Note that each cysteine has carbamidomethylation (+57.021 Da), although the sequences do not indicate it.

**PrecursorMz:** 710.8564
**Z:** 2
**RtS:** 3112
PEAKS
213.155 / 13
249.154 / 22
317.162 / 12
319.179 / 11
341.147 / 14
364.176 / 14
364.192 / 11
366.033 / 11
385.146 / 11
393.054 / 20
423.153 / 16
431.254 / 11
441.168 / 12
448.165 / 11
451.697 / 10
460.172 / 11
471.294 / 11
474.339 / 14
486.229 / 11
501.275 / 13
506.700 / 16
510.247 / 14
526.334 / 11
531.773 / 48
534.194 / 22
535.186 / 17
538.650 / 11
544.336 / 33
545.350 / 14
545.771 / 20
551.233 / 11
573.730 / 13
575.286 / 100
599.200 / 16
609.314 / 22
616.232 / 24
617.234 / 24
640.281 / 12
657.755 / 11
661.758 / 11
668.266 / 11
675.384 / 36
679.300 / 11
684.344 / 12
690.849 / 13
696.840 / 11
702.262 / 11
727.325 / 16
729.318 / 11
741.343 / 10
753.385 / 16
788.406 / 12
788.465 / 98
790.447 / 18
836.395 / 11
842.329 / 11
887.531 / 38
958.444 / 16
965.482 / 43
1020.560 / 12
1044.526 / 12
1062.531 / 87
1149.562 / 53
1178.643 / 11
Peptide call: SNSNMVIMLIGNK (probable)
Modifications: none; Molecular formula: C59H105N17O19S2; Mass error: -16.3 ppm; Explained intensity: 24%; Bond coverage: 5 of 12; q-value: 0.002; Neutral mass: 1419.698 Da
Explained peaks: 431.254: y4 | 544.336: y5 +L | 675.384: y6 +M | 788.465: y7 +I | 887.531: y8 +V | 534.194: b5 | 501.275: y9-NH3^2+ | 385.146: b4-H2O | 616.232: b6-NH3 | 729.318: b7-NH3 | 471.294: int IMLI

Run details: The sample: organism: Macaca fascicularis; material: sperm. Digest: trypsin. Instrument: timsTOF Pro.